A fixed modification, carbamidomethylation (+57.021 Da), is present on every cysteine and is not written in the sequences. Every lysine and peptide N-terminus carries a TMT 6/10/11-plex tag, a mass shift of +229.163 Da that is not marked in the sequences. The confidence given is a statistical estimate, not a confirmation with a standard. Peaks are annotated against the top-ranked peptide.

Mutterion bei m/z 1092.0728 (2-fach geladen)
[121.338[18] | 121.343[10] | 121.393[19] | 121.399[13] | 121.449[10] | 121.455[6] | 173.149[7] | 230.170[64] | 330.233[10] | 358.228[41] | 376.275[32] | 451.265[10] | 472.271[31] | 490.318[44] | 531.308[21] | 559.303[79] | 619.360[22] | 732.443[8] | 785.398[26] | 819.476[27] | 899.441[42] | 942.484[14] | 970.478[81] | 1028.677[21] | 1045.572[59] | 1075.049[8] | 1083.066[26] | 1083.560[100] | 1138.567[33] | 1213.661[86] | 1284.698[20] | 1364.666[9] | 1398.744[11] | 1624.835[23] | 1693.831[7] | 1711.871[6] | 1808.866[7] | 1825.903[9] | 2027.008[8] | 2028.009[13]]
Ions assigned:
ion	m/z
y1	376.275
y2	490.318
y3	619.360
y4	732.443
y5	819.476
y7	1045.572
y9	1213.661
y10	1284.698
y11	1398.744
y13	1624.835
y14	1711.871
y15	1825.903
b1	358.228
b2	472.271
b3	559.303
b5	785.398
b6	899.441
b7	970.478
b9	1138.567
b11	1364.666
b14	1693.831
a1	330.233
a3	531.308
a7	942.484
prec-H2O++	1083.066
prec-NH3++	1083.560
tag ion	230.170
Putative peptide: QNSPENAPAPESLENK
Assignment confidence: 99%
Formula: C87[13C]8H153N23[15N]2O33
Calculated mass: 2182.1272 Da
Mass error: +1.8 ppm
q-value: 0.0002
Observed mass: 2182.131 Da

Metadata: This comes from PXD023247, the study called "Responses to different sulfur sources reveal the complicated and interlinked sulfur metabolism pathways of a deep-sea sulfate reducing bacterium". The analysed material came from Oceanidesulfovibrio marinus. Sample conditions: run type: fraction series; strain: CS1; material: cells. Cleaved with trypsin. Data were collected with HCD fragmentation on Q Exactive Plus.